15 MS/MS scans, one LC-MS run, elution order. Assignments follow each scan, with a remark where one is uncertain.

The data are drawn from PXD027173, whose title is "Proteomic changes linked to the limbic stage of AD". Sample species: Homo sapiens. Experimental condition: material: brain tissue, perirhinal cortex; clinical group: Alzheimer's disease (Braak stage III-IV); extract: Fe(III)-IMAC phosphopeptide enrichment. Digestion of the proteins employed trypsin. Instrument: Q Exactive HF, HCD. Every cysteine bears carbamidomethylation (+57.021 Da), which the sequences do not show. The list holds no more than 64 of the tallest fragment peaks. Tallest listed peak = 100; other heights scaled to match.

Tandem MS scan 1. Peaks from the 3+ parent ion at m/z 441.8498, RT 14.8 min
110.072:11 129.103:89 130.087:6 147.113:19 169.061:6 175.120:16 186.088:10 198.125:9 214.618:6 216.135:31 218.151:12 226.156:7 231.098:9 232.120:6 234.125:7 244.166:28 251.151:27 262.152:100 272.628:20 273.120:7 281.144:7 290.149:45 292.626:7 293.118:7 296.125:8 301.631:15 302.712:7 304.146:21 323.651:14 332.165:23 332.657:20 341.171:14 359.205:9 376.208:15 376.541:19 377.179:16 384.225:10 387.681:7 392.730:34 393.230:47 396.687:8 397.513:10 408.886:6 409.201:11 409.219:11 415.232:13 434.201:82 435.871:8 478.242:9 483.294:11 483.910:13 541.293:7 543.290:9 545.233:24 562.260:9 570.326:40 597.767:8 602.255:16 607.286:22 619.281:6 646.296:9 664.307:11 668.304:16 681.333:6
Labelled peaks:
y1: 175.120
y2: 262.152
y3: 377.179
y4: 434.201
y5: 562.260
y6: 619.281
b2: 251.151
b4: 409.219
y5-NH3: 545.233
y5-H2O^2+: 272.628
y5-NH3^2+: 273.120
y6-NH3: 602.255
y6-NH3^2+: 301.631
b5-H3PO4: 478.242
b6-H3PO4: 607.286
b6-H3PO4^2+: 304.146
b7-H3PO4: 664.307
b7-H3PO4^2+: 332.657
b8-H3PO4^2+: 396.687
Imm-H: 110.072
Putative IDs: {"LHTGS(ph)EGQGDSR": "90%", "LHT(ph)GSEGQGDSR": "10%"}
Too few site-determining ions to place the modification firmly.

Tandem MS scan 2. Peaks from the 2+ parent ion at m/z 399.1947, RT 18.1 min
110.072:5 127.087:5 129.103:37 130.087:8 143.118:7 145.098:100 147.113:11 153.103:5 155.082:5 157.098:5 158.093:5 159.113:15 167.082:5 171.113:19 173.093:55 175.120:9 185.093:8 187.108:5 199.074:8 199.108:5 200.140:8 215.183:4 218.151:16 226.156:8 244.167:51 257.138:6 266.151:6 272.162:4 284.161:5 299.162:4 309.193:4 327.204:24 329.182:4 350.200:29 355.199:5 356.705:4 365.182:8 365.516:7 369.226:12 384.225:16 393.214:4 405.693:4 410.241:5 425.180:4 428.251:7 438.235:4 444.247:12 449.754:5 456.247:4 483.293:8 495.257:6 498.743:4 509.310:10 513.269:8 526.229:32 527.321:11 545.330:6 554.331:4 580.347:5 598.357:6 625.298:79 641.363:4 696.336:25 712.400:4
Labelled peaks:
y1: 147.113
y2: 244.167
y3: 425.180
y4: 526.229
y5: 625.298
y6: 696.336
b2: 173.093
b3: 272.162
y1-H2O: 129.103
y1-NH3: 130.087
y2-H2O: 226.156
y3-H3PO4: 327.204
y4-H3PO4: 428.251
y5-H3PO4: 527.321
y6-H3PO4: 598.357
b2-H2O: 155.082
b4-H2O: 355.199
b5-H3PO4: 456.247
a2: 145.098
int. AV-CO: 143.118
int. AV: 171.113
Putative IDs: {"TAVTT(ph)PK": "98%"}

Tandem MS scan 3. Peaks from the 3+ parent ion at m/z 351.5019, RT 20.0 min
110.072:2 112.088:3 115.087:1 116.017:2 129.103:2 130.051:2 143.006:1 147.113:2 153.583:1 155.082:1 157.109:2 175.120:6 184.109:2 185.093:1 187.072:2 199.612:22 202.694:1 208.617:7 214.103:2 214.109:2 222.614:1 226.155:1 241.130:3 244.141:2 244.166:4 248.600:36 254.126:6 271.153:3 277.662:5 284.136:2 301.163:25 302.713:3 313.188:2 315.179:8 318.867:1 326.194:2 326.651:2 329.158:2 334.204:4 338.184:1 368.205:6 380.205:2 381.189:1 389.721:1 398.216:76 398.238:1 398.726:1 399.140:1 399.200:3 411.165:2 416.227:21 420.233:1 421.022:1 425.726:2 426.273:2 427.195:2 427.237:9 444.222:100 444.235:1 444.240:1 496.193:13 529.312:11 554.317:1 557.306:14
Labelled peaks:
y1: 175.120
y3: 399.140
y4: 496.193
y4^2+: 248.600
b3: 315.179
b4: 444.222
b4^2+: 222.614
b5: 557.306
y1-H2O: 157.109
y2-H3PO4: 244.141
y3-H3PO4: 301.163
y4-H3PO4: 398.216
y4-H3PO4^2+: 199.612
b2-NH3: 241.130
b4-NH3: 427.195
b4-NH3^2+: 214.103
a4: 416.227
a5: 529.312
int. PG: 155.082
int. GE: 187.072
Imm-R-NH3: 112.088
Putative IDs: {"RTGELPGS(ph)R": "99%"}

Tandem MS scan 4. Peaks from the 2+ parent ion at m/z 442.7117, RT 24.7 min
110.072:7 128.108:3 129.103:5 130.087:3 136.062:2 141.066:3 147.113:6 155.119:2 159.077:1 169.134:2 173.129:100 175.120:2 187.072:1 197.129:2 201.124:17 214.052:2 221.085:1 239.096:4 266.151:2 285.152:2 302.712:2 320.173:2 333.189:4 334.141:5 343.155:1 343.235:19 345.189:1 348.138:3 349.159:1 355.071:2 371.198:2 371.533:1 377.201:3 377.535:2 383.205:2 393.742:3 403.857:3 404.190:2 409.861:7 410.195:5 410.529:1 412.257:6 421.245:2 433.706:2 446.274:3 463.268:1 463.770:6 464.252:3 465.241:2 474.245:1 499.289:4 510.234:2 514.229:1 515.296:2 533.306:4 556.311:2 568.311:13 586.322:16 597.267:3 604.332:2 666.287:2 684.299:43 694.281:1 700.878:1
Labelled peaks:
y1: 147.113
y3: 343.235
y4: 510.234
y5: 597.267
y6: 684.299
b2: 201.124
y1-H2O: 129.103
y1-NH3: 130.087
y4-H3PO4: 412.257
y5-H3PO4: 499.289
y6-H3PO4: 586.322
y6-H2O: 666.287
y6-NH3^2+: 334.141
a2: 173.129
p-H2O^2+: 433.706
int. PV-CO: 169.134
int. PV: 197.129
Putative IDs: {"SLSSS(ph)PVK": "98%"}

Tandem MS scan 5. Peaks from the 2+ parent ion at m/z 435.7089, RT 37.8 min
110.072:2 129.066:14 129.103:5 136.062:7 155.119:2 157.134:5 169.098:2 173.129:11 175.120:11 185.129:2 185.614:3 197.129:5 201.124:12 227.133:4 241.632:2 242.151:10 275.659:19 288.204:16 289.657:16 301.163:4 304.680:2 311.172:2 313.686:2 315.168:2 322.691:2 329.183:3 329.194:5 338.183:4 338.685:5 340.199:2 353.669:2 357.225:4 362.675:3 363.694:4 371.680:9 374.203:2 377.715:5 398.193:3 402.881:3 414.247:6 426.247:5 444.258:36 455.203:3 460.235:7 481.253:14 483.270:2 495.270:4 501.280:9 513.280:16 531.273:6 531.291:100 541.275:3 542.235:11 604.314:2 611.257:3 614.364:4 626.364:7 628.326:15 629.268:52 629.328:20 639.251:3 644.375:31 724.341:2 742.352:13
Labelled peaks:
y1: 175.120
y2: 288.204
y3: 455.203
y4: 542.235
y5: 629.268
y6: 742.352
y6^2+: 371.680
b2: 129.066
b3: 242.151
b4: 329.183
y3-H3PO4: 357.225
y4-H3PO4: 444.258
y5-H3PO4: 531.291
y5-H2O: 611.257
y6-H3PO4: 644.375
y6-H2O: 724.341
y6-H3PO4^2+: 322.691
y6-H2O^2+: 362.675
y7-H2O^2+: 398.193
b4-H2O: 311.172
int. AL-CO: 157.134
int. LS-CO: 173.129
int. AL: 185.129
int. LS: 201.124
Putative IDs: {"GALSSS(ph)LR": "98%"}

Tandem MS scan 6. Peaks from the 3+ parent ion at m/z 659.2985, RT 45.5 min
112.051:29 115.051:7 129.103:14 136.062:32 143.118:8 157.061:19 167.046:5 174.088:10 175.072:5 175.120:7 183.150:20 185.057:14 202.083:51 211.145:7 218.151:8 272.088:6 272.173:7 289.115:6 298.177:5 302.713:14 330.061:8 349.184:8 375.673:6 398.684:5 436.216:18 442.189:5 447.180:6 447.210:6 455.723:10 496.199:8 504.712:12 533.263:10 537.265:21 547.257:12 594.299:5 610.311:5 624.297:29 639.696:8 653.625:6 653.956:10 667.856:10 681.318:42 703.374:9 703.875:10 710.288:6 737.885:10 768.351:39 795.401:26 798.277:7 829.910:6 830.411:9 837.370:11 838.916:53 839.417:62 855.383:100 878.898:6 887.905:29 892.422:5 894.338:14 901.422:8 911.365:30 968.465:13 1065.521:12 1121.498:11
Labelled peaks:
y1: 175.120
y3: 349.184
y4: 436.216
y5: 537.265
y6: 624.297
y7: 681.318
y8: 768.351
y9: 855.383
y10: 968.465
y11: 1065.521
y11^2+: 533.263
y13^2+: 667.856
y14^2+: 703.374
y17^2+: 887.905
b2: 202.083
b3: 289.115
b7: 798.277
b8: 911.365
b9^2+: 504.712
b10: 1121.498
y8-H2O^2+: 375.673
y9-H2O: 837.370
y15-H3PO4^2+: 737.885
y16-H3PO4^2+: 795.401
y17-H3PO4^2+: 838.916
y17-H2O^2+: 878.898
b2-NH3: 185.057
b3-NH3: 272.088
b8-NH3: 894.338
b8-H2O^2+: 447.180
b9-H3PO4^2+: 455.723
b9-NH3^2+: 496.199
a2: 174.088
p-NH3^3+: 653.625
int. SS-H2O: 157.061
int. SS: 175.072
int. LP-CO: 183.150
int. LP: 211.145
int. PIS: 298.177
p-NH3^3+ 13C: 653.956
y14^2+ 13C: 703.875
y17-H3PO4^2+ 13C: 839.417
Putative IDs: {"SNSDS(ph)ARLPISSGSTSSSR": "99%"}

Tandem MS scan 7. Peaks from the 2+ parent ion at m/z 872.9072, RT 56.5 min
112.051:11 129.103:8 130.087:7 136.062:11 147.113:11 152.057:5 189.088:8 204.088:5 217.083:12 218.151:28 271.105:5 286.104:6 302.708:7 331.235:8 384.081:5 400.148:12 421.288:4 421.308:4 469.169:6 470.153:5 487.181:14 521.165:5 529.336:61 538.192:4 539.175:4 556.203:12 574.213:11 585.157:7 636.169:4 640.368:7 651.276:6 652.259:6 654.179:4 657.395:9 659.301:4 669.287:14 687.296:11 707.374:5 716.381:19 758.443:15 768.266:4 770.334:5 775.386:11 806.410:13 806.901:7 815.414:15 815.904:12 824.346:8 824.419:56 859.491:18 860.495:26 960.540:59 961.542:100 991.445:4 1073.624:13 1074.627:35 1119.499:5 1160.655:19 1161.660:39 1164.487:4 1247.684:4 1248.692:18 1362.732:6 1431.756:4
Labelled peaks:
y1: 147.113
y2: 218.151
y3: 331.235
y5: 529.336
y6: 657.395
y7: 758.443
y8: 859.491
y9: 960.540
y10: 1073.624
y11: 1160.655
y12: 1247.684
b2: 217.083
b3: 384.081
b5: 585.157
y1-H2O: 129.103
y1-NH3: 130.087
y6-NH3: 640.368
b3-H3PO4: 286.104
b4-H3PO4: 400.148
b5-H3PO4: 487.181
b6-H3PO4: 574.213
b6-H2O: 654.179
b7-H3PO4: 687.296
a2: 189.088
Putative IDs: {"SES(ph)NSSITTTQPTIAK": "90%", "S(ph)ESNSSITTTQPTIAK": "5%"}
Too few site-determining ions to place the modification firmly.

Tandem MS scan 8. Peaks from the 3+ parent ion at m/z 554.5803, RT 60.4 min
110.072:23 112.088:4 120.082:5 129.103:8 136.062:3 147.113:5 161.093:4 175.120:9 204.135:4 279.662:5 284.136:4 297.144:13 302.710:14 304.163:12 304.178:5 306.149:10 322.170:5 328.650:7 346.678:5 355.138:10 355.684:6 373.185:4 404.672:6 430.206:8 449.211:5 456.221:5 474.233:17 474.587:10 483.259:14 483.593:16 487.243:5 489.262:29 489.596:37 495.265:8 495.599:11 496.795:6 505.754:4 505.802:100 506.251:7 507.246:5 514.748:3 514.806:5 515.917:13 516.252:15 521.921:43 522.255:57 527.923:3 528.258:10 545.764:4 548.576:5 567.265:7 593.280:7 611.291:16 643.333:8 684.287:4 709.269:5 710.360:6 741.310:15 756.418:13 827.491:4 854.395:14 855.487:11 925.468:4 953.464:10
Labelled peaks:
y1: 175.120
y2: 304.163
y5: 709.269
y5^2+: 355.138
y6^2+: 404.672
b2: 304.178
b5: 684.287
b6: 741.310
b7: 854.395
b8: 953.464
b9^2+: 545.764
y3-H3PO4: 373.185
y4-H3PO4: 474.233
y5-H3PO4: 611.291
y5-H3PO4^2+: 306.149
y6-H3PO4: 710.360
y6-H3PO4^2+: 355.684
b4-H3PO4: 487.243
b6-H3PO4: 643.333
b6-H3PO4^2+: 322.170
b7-H3PO4: 756.418
b8-H3PO4: 855.487
a8: 925.468
p-H3PO4^3+: 521.921
p-H2O^3+: 548.576
Imm-H: 110.072
Imm-R-NH3: 112.088
Imm-F: 120.082
p-H3PO4^3+ 13C: 522.255
Putative IDs: {"RFS(ph)NVGLVHTS(ph)ER": "85%", "RFS(ph)NVGLVHT(ph)SER": "15%"}
Too few site-determining ions to place the modification firmly.

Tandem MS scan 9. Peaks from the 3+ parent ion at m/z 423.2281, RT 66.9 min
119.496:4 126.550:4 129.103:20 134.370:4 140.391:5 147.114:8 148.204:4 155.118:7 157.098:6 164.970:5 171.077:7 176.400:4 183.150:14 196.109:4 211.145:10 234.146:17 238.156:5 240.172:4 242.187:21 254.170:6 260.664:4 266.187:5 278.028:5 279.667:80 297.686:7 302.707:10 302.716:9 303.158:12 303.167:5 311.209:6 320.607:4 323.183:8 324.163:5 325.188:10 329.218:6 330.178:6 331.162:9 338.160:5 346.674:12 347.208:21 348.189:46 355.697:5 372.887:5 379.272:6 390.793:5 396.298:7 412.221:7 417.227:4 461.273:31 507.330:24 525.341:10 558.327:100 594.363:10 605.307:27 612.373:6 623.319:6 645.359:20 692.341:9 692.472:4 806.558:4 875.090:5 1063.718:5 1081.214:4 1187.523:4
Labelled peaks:
y1: 147.114
y2: 234.146
y3: 348.189
y4: 461.273
y5: 558.327
y5^2+: 279.667
y6: 645.359
y6^2+: 323.183
b2: 242.187
b5: 623.319
y1-H2O: 129.103
y3-H2O: 330.178
y3-NH3: 331.162
b3-H3PO4: 311.209
b5-H3PO4: 525.341
b5-H2O: 605.307
b5-H2O^2+: 303.158
b6-H3PO4: 612.373
b6-H2O: 692.341
b6-H2O^2+: 346.674
p-H2O^3+: 417.227
int. PL-CO: 183.150
int. PL: 211.145
int. PLN: 325.188
int. SPLN: 412.221
Putative IDs: {"KLS(ph)LTSPLNSK": "95%", "KLSLT(ph)SPLNSK": "5%"}
Too few site-determining ions to place the modification firmly.

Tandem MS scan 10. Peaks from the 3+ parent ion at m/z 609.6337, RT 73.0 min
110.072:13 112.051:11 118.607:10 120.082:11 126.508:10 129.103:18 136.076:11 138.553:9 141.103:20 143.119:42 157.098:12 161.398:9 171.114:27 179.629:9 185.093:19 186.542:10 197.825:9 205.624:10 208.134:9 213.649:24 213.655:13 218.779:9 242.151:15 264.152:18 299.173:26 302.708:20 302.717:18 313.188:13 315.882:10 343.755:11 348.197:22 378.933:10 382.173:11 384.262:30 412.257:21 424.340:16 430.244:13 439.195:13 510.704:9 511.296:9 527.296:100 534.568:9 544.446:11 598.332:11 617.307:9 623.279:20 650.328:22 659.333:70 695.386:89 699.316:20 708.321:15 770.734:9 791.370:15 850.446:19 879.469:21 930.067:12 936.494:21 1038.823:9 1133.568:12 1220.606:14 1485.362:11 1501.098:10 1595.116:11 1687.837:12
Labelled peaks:
y4: 430.244
y5: 527.296
y5^2+: 264.152
y6: 598.332
y7: 695.386
y7^2+: 348.197
y9: 879.469
y10: 936.494
y15^2+: 708.321
b2: 171.114
b3: 242.151
b4: 299.173
b5: 412.257
y13-H3PO4: 1133.568
y14-H3PO4: 1220.606
y15-H3PO4^2+: 659.333
y15-H2O^2+: 699.316
b11-H3PO4: 850.446
a2: 143.119
a5: 384.262
int. PS-CO: 157.098
int. PS: 185.093
Putative IDs: {"AVAGLPSGS(ph)AGPSPAPSPAR": "80%", "AVAGLPS(ph)GSAGPSPAPSPAR": "20%"}
Too few site-determining ions to place the modification firmly.

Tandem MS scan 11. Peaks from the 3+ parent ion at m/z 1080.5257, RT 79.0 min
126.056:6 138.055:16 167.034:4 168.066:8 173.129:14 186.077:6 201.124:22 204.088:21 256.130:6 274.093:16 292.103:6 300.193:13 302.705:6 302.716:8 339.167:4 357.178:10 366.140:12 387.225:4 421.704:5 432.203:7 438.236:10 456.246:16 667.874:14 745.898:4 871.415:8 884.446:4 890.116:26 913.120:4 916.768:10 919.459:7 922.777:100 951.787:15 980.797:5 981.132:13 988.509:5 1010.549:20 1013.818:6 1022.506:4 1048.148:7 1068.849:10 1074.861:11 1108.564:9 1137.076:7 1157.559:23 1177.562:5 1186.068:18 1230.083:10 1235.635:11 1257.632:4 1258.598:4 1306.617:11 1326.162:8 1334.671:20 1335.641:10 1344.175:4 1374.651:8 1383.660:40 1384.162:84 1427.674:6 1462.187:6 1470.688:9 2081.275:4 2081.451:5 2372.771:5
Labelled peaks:
y3: 432.203
y9: 1010.549
y12^2+: 667.874
y23^2+: 1157.559
y24^2+: 1186.068
y27^2+: 1306.617
y29^2+: 1383.660
y31^2+: 1470.688
y31^3+: 980.797
y32^3+: 1013.818
b2: 201.124
b3: 300.193
b4: 387.225
y14-H3PO4^2+: 745.898
y23-H3PO4^2+: 1108.564
y24-H3PO4^2+: 1137.076
y27-H3PO4^2+: 1257.632
y29-H3PO4^2+: 1334.671
y29-H2O^2+: 1374.651
y31-NH3^2+: 1462.187
b5-H2O: 456.246
a2: 173.129
int. PGT: 256.130
int. SPGP: 339.167
int. PGTT: 357.178
y31^3+ 13C: 981.132
y29^2+ 13C: 1384.162
Putative IDs: {"TVVSSPGPGSGPGPGTTSGASS(ph)PARPATPLVPCR": "70%", "TVVSSPGPGSGPGPGTTSGAS(ph)SPARPATPLVPCR": "15%"}
Too few site-determining ions to place the modification firmly.

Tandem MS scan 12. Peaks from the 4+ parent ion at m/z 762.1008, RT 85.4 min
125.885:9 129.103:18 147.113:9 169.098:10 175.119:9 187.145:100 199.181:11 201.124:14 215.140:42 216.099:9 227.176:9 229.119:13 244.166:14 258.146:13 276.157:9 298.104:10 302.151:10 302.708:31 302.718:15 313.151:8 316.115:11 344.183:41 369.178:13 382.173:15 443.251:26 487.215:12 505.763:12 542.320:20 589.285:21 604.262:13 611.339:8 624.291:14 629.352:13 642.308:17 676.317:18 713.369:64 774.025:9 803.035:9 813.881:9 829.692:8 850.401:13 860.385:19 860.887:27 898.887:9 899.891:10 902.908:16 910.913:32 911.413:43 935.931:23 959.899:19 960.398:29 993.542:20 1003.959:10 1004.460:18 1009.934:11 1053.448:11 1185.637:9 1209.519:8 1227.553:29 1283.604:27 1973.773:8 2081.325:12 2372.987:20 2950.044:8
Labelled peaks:
y1: 147.113
y2: 276.157
y5: 589.285
y6: 676.317
y10: 1227.553
y17^2+: 959.899
b2: 215.140
b3: 344.183
b4: 443.251
b5: 542.320
b6: 629.352
y1-H2O: 129.103
y2-H2O: 258.146
y16-H3PO4^2+: 860.385
y17-H3PO4^2+: 910.913
y19-H3PO4^2+: 1003.959
b6-H2O: 611.339
a2: 187.145
int. GSA: 216.099
int. PSQ: 313.151
y16-H3PO4^2+ 13C: 860.887
y17-H3PO4^2+ 13C: 911.413
y17^2+ 13C: 960.398
y19-H3PO4^2+ 13C: 1004.460
Putative IDs: {"TLEVVSPSQSVTGSAGHT(ph)PYYQSPTDEK": "50%", "TLEVVSPSQSVTGS(ph)AGHTPYYQSPTDEK": "40%"}
Too few site-determining ions to place the modification firmly.

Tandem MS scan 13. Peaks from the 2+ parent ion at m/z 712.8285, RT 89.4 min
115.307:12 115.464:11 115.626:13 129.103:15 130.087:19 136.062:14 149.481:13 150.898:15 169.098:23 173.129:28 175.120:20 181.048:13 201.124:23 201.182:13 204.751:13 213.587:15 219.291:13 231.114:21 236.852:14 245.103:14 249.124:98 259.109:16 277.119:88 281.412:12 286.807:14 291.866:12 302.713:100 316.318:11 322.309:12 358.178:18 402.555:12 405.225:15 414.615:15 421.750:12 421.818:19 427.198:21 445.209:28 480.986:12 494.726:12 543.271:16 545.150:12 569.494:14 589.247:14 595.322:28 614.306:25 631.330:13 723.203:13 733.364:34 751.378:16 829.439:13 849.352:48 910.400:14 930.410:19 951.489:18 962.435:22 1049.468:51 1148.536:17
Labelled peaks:
y6: 595.322
y8: 849.352
y9: 962.435
y10: 1049.468
y11: 1148.536
b2: 277.119
y8-H3PO4: 751.378
y10-H3PO4: 951.489
b2-H2O: 259.109
b3-H2O: 358.178
b4-H2O: 445.209
a2: 249.124
int. PAHV: 405.225
Putative IDs: {"EFVSISS(ph)PAHVAT": "75%", "EFVSIS(ph)SPAHVAT": "10%"}
Too few site-determining ions to place the modification firmly.

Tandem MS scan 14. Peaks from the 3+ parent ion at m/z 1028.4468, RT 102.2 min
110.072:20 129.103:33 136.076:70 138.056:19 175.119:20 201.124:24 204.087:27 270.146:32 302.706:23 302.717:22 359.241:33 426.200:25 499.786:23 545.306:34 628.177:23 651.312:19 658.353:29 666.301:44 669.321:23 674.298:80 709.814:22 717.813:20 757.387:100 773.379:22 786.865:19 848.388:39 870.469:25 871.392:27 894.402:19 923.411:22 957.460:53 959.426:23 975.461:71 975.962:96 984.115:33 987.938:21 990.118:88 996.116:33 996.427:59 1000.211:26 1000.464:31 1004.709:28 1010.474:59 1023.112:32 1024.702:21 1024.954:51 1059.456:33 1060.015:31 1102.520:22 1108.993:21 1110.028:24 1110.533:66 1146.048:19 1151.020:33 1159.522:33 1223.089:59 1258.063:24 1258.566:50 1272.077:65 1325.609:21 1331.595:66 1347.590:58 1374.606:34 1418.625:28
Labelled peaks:
y1: 175.119
y3: 359.241
y5: 545.306
y7: 757.387
y8: 870.469
y9^2+: 499.786
y18^2+: 975.461
b2: 201.124
y21-H3PO4^2+: 1110.028
b3-H2O: 270.146
b8-H3PO4: 669.321
Imm-Y: 136.076
y18^2+ 13C: 975.962
Putative IDs: {"LSSSS(ph)PGATVS(ph)PSSSDAEYDKLPDADLAR": "50%", "LSS(ph)SSPGATVS(ph)PSSSDAEYDKLPDADLAR": "15%", "LSSS(ph)SPGATVS(ph)PSSSDAEYDKLPDADLAR": "10%", "LSSSS(ph)PGAT(ph)VSPSSSDAEYDKLPDADLAR": "5%"}
Too few site-determining ions to place the modification firmly.

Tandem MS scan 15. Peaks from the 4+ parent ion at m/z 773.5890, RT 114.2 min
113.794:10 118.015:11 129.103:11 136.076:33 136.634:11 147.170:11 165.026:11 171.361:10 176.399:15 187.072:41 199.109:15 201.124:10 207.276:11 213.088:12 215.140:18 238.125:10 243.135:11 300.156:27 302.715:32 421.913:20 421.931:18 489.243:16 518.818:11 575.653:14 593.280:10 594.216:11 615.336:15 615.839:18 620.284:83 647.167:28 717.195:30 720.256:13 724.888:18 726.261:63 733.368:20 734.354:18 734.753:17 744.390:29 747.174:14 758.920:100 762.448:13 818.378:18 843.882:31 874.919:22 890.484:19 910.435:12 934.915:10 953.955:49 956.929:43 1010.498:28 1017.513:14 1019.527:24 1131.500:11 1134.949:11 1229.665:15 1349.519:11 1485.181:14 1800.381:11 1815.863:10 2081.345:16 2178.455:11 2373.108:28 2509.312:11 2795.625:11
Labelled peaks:
y4: 489.243
y5: 620.284
y6: 733.368
y14^2+: 843.882
y16^2+: 956.929
b2: 243.135
a2: 215.140
Imm-Y: 136.076
Putative IDs: {"ELDDISLT(ph)PDPEPTHEDPNYLMANER": "30%", "ELDDIS(ph)LTPDPEPTHEDPNYLMANER": "25%"}
Too few site-determining ions to place the modification firmly.